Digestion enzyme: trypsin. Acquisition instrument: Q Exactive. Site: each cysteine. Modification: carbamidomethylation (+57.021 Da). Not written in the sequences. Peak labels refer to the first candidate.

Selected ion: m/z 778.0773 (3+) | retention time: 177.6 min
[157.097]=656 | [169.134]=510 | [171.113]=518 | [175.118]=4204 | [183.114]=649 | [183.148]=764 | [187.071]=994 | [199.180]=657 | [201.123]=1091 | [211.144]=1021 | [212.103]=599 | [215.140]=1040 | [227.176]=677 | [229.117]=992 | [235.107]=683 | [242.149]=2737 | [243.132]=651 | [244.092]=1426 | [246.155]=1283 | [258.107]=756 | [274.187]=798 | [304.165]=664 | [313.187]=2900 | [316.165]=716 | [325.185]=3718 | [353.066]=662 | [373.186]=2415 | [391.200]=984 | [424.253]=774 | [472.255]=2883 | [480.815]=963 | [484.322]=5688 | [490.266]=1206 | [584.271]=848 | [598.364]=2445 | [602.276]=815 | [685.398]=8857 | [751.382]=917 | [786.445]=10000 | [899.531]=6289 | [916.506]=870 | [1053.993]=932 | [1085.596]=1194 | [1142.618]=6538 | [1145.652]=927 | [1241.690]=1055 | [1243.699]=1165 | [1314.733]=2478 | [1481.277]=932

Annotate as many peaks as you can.
175.12  y1 +R
274.19  y2 +V
484.32  y4 +PI
598.36  y5 +N
685.40  y6 +S
786.45  y7 +T
899.53  y8 +L
1085.60  y10 +GE
1142.62  y11 +G
1241.69  y12 +V
157.10  b2 +GV
304.17  b3 +F
391.20  b4 +S
490.27  b5 +V
373.19  b4-H2O
472.26  b5-H2O
183.11  internal VT-H2O
183.15  internal PI-CO
187.07  internal GE
201.12  internal VT
211.14  internal PI
212.10  internal NP
215.14  internal LT
229.12  internal EV
235.11  internal FS
243.13  internal EL
244.09  internal GGE
258.11  internal AGE
325.19  internal NPI
424.25  internal NPIV

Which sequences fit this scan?
GVFSVVTGSAGEVGGELTSNPIVR (99%)

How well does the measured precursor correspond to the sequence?
The m/z should be 778.0763 in theory, so the error is +1.3 ppm.

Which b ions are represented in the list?
b2, b3, b4 and b5.